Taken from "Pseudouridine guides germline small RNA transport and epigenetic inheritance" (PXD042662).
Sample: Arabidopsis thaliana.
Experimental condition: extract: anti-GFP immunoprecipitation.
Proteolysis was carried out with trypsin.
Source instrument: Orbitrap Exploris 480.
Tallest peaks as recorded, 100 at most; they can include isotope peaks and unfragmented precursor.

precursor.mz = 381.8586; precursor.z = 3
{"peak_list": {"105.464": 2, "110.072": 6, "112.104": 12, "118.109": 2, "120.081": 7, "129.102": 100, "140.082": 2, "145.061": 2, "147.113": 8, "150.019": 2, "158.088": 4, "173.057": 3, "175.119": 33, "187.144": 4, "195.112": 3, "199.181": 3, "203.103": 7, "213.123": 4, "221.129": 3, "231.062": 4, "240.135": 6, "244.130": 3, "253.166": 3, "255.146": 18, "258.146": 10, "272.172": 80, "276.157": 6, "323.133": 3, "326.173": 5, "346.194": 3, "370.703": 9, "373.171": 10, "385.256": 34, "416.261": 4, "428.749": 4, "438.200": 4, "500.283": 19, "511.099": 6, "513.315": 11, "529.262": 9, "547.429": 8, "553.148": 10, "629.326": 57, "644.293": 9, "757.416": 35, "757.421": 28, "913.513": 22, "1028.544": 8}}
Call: DN[Deamidated]GVKEDIPR
Posterior probability: 98%
Runners-up: none
PTMs: deamidation on N2; Chemical formula: C47H78N14O19; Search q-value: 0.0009; Observed mass: 1142.554 Da
Peak labels: y1 175.119, y2 272.172, y3 385.256, y4 500.283, y5 629.326, y6 757.421, y7 2+ 428.749, y8 913.513, y9 1028.544, b2 231.062, b6 644.293, y2-NH3 255.146, y6-NH3 2+ 370.703, int(N[Deamidated]G-CO) 145.061, int(N[Deamidated]G) 173.057, int(KE-H2O) 240.135, int(KE) 258.146, int(DIP) 326.173, int(KED) 373.171